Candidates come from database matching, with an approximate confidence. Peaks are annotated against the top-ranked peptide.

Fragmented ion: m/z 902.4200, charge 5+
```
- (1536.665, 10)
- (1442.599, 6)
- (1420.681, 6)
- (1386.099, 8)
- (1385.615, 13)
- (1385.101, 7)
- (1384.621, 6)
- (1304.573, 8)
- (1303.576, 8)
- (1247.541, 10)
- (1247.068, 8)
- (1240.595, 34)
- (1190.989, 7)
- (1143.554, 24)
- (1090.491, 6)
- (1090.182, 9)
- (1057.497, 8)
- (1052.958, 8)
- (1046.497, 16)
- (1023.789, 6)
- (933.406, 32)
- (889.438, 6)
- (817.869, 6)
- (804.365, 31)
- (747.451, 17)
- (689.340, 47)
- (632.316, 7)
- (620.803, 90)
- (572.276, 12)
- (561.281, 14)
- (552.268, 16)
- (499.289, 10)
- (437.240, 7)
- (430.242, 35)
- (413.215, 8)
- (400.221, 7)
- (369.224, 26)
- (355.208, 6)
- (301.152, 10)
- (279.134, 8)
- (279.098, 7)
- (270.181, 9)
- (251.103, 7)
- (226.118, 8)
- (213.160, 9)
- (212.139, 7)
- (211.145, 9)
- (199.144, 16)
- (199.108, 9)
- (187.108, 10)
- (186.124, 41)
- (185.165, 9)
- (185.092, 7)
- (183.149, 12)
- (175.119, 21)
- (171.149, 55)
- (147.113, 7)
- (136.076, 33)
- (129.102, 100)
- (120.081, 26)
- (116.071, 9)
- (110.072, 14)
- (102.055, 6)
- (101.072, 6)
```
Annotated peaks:
m/z 175.119: y1 +R
m/z 430.242: y4 +PSA
m/z 561.281: y5 +M
m/z 632.316: y6 +A
m/z 689.340: y7 +G
m/z 804.365: y8 +D
m/z 933.406: y9 +E
m/z 1046.497: y10 +L
m/z 1143.554: y11 +P
m/z 572.276: y11^2
m/z 1240.595: y12 +P
m/z 620.803: y12^2
m/z 199.144: b2 +VV
m/z 499.289: b5 +GKD
m/z 413.215: y4-17
m/z 1057.497: y19-17^2
m/z 171.149: a2
m/z 183.149: internal PL-28
m/z 185.092: internal SP
m/z 186.124: internal GK
m/z 211.145: internal PL
m/z 251.103: internal SY
m/z 279.098: internal DY
m/z 301.152: internal GKD
m/z 400.221: internal VGKD
m/z 437.240: internal PPLE
m/z 552.268: internal PPLED
m/z 102.055: immonium E
m/z 136.076: immonium Y
Proposed peptide: VVGKDYLLC[Carbamidomethyl]DYNRDGDSYRSPWSNKYDPPLEDGAMPSAR as its M+1 isotope
Reliability: more likely than not
Not ruled out: VVGKDYLLC[Carbamidomethyl]DYNRDGDSYRSPWSN[Deamidated]KYDPPLEDGAMPSAR (less likely); VVGKDYLLC[Carbamidomethyl]DYN[Deamidated]RDGDSYRSPWSNKYDPPLEDGAMPSAR (less likely)
Organism: Homo sapiens
Precursor neutral mass: 4507.064 Da (M+1 peak)

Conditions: Biological source: Homo sapiens. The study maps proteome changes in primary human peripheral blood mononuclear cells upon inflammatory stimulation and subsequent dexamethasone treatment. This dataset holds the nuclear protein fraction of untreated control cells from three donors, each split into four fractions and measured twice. Sample details: material: peripheral blood mononuclear cells; treatment: untreated control; extract: nuclear proteins; method: Q Exactive LC-MS/MS. Digestion enzyme: trypsin. Precursors were fragmented using HCD.